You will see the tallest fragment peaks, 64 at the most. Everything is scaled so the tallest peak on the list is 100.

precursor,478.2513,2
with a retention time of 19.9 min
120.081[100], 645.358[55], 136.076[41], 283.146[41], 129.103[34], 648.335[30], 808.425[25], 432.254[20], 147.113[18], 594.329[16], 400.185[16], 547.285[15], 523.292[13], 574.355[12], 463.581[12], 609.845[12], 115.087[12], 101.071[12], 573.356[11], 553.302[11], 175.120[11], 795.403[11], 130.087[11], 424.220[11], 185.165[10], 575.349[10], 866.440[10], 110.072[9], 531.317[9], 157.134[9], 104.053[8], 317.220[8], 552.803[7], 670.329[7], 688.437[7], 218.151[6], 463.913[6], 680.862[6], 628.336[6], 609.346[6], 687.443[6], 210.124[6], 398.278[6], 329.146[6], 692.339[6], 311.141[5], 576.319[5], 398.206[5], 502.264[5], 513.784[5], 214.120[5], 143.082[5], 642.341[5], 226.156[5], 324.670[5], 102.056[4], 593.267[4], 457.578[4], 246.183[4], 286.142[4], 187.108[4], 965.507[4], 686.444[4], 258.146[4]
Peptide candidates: {"FYNVDAVK": 0.99}
Molecular formula: C45H66N10O13 | Precursor mass error: +7.3 ppm | Protein: Pyruvate:ferredoxin oxidoreductase (poR, Q726T1) | Species: Nitratidesulfovibrio vulgaris | Neutral mass: 954.488 Da
Interpreted peaks: 120.081 imm(F), 129.103 y1-H2O, 130.087 y1-NH3, 136.076 imm(Y), 147.113 y1, 214.120 int. NV, 246.183 y2, 283.146 a2, 286.142 int. VDA, 311.141 b2, 317.220 y3, 329.146 int. NVD, 400.185 int. NVDA, 531.317 y5, 628.336 y6-NH3, 645.358 y6, 808.425 y7

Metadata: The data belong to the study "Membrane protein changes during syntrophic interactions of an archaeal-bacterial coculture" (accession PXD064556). The study's record names Nitratidesulfovibrio vulgaris str. Hildenborough and Methanococcus maripaludis S2. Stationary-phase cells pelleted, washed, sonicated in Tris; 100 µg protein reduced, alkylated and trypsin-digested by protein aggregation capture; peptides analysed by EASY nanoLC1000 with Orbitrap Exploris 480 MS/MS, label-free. Sample details: material: whole cells; medium: CCMA medium, anaerobic, 37 °C; time: stationary phase. The digest was prepared with trypsin. Recorded with HCD fragmentation (instrument: Orbitrap Exploris 480).